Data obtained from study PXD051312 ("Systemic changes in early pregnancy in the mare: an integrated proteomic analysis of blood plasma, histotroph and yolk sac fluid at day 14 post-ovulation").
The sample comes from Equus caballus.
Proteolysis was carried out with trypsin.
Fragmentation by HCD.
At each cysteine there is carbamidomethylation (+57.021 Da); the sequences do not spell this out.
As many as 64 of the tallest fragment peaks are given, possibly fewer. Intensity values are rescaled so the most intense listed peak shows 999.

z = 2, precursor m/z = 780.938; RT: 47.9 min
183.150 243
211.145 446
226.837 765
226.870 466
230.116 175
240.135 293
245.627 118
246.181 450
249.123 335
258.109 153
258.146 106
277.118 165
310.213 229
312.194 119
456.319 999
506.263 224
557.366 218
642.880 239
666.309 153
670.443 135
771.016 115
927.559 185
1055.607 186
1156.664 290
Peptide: FEKTQEQLTPLVK
How sure: confident
Modifications: none | Calculated monoisotopic mass: 1559.8559 Da | Bond coverage: 8 of 12 | Protein: Apolipoprotein A-II (APOA2, P83704) | Residues: 42-54 | Precursor neutral mass: 1559.861 Da
Peaks accounted for: 183.150 is internal-PL-CO; 211.145 is internal-PL; 230.116 is internal-TQ; 240.135 is internal-EK-H2O; 246.181 is y2; 249.123 is a2; 258.109 is internal-QE; 258.146 is internal-EK; 277.118 is b2; 310.213 is internal-PLV; 312.194 is internal-LTP; 456.319 is y4; 506.263 is b4; 557.366 is y5; 642.880 is y11 2+; 670.443 is y6; 927.559 is y8; 1055.607 is y9; 1156.664 is y10